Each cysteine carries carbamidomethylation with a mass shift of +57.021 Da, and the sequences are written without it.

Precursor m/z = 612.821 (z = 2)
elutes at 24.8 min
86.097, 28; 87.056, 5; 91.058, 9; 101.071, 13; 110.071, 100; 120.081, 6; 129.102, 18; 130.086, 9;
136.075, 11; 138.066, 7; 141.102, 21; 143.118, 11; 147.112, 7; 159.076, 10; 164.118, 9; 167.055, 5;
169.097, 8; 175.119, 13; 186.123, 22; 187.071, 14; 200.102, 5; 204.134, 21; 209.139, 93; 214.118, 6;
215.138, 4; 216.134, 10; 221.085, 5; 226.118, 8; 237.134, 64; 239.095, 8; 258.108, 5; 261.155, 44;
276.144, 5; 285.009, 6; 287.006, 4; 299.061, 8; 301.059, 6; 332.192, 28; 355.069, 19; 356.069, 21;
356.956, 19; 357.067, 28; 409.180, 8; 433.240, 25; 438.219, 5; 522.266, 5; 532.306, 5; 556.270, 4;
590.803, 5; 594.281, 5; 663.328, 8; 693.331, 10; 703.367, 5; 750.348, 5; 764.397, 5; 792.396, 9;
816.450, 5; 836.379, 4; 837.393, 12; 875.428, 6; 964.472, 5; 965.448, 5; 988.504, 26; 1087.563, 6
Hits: no confident match

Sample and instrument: Sample details: material: liver. The protein sample was treated with trypsin for digestion. Fragmentation was done with HCD.